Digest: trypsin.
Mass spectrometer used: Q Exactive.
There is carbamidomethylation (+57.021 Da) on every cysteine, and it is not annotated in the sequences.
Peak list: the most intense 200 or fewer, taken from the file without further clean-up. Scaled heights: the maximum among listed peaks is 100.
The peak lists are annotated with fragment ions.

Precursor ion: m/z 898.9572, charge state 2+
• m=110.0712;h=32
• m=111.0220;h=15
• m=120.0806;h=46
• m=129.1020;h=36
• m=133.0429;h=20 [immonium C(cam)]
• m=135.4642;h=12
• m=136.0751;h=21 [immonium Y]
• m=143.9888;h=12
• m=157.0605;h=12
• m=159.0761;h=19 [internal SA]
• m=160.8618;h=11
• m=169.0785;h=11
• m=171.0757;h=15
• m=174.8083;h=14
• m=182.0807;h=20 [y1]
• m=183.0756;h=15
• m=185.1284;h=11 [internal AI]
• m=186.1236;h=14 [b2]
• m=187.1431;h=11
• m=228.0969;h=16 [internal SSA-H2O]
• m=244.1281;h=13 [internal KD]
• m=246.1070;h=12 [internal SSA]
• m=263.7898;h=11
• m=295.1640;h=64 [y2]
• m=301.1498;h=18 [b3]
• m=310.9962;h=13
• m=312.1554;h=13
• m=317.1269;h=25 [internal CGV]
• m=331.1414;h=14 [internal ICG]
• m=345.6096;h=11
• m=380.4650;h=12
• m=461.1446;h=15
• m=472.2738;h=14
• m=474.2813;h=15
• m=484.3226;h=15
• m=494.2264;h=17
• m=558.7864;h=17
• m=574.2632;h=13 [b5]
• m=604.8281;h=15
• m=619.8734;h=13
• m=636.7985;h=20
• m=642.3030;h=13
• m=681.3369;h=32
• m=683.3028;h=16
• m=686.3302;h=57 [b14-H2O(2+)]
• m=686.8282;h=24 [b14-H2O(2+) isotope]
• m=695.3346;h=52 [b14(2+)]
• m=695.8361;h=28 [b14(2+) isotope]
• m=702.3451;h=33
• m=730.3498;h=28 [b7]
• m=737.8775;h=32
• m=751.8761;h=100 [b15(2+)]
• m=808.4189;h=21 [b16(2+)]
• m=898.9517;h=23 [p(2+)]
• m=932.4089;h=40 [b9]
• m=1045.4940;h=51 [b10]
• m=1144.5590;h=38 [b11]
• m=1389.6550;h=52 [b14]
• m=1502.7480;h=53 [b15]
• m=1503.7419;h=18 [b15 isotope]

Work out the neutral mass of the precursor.
1795.900 Da = 2 × (m/z − 1.00728).

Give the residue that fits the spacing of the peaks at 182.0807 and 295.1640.
Subtraction gives 113.0833, which matches the residue mass of leucine or isoleucine (L/I) (113.0841).

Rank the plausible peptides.
GKDICGVSDLVSSAIIY (confidence 99%)

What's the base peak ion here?
You are looking at b15(2+) at m/z 751.8761, which corresponds to the first 15 residues (GKDICGVSDLVSSAI), charge 2+.

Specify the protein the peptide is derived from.
BMA-TAG-196 (Bma-tag-196, A0A0J9XKB3), residues 451 to 467.

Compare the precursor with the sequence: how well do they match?
The theoretical m/z is 898.9586, which gives an error of -1.5 ppm.